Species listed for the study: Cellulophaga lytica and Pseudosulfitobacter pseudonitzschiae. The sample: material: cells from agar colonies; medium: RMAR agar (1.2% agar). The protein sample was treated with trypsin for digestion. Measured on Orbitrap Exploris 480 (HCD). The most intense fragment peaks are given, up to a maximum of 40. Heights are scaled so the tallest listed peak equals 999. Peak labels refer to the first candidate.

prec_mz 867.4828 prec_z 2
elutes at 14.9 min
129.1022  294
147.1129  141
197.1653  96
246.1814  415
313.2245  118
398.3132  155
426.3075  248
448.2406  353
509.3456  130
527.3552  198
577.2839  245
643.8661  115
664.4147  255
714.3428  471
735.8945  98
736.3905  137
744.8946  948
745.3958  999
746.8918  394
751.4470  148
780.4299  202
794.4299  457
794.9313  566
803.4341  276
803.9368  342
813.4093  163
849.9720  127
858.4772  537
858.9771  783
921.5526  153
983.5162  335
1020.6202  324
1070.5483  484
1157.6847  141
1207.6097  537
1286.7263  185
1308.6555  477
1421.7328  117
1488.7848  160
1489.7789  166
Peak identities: 147.1129 = y1 +K, 246.1814 = y2 +V, 448.2406 = y4 +SD, 577.2839 = y5 +E, 714.3428 = y6 +H, 813.4093 = y7 +V, 983.5162 = y9 +GL, 1070.5483 = y10 +S, 1207.6097 = y11 +H, 1308.6555 = y12 +T, 1421.7328 = y13 +L, 746.8918 = y14^2+ +A, 803.4341 = y15^2+ +L, 313.2245 = b3 +KLA, 426.3075 = b4 +L, 527.3552 = b5 +T, 664.4147 = b6 +H, 751.4470 = b7 +S, 921.5526 = b9 +GL, 1020.6202 = b10 +V, 1157.6847 = b11 +H, 1286.7263 = b12 +E, 643.8661 = b12^2+, 1488.7848 = b14 +SD, 744.8946 = b14^2+, 794.4299 = b15^2+ +V, 129.1022 = y1-H2O, 509.3456 = b5-H2O, 735.8945 = b14-H2O^2+, 398.3132 = a4, 858.4772 = parent-H2O^2+, 736.3905 = b14-H2O^2+ iso1, 745.3958 = b14^2+ iso1, 794.9313 = b15^2+ iso1, 803.9368 = y15^2+ iso1, 858.9771 = parent-H2O^2+ iso1, 1489.7789 = b14 iso1
Peptide candidates:
1. KLALTHSGLVHESDVK	near certain
Theoretical neutral mass: 1732.9472 Da | Precursor error: +2.2 ppm | Share of listed intensity explained: 97% | Protein: Large ribosomal subunit protein bL35 (rpmI, F0RHF6) | Location: 38-53 | Organism: Cellulophaga lytica | Measured neutral mass: 1732.951 Da | Order not shown by the fragments: G8-L9, S13-D14